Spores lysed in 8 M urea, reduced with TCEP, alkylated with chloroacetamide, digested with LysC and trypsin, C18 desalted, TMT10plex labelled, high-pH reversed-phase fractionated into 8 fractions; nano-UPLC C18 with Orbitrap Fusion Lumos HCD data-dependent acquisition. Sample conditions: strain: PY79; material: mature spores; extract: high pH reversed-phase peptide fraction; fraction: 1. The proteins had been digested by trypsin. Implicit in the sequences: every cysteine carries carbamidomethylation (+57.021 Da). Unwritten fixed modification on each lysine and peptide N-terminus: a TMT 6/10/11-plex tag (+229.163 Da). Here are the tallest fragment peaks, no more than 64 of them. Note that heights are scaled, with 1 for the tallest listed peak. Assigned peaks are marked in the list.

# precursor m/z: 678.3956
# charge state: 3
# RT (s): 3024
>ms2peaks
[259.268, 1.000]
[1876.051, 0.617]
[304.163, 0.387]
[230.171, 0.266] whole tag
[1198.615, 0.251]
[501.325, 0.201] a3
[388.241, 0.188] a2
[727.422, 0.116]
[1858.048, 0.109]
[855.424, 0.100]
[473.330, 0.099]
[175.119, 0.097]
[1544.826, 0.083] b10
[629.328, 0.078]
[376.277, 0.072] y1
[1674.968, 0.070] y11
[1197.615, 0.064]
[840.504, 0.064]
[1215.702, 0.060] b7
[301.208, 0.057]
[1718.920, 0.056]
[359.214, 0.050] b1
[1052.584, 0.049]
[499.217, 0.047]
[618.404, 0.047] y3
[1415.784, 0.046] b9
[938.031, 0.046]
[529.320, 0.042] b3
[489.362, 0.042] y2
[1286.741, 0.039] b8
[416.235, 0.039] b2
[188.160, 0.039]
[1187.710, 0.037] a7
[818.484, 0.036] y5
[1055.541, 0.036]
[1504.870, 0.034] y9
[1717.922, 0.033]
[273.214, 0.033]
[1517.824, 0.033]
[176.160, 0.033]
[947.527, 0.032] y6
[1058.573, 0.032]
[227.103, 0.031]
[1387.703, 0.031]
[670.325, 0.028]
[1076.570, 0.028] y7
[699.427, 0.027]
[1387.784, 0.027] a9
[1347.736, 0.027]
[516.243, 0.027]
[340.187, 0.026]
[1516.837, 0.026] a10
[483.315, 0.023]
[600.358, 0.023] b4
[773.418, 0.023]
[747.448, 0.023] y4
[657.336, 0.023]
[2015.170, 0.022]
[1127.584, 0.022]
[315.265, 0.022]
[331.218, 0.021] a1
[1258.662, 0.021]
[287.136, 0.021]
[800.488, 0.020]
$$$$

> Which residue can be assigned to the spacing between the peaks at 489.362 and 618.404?
The observed gap, 129.042, agrees with the residue mass of glutamate (E), 129.043.

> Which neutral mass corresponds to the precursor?
The m/z less the proton mass (1.00728), all multiplied by 3, is 2032.165 Da.

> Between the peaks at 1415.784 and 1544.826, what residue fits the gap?
The distance between the peaks is 129.042, which fits the residue mass of glutamate (E), 129.043.

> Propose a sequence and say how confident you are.
EGIAKEEAEELK
Confidence: high, 99%
Probably co-isolated: ASIPELPDER, 2+, precursor 678.37. Ions: y1 175.119, y2 304.163, y4 516.243, y5 629.328, b5 727.422, b6 840.504, y7 855.424, b8 1052.584, y9 1055.541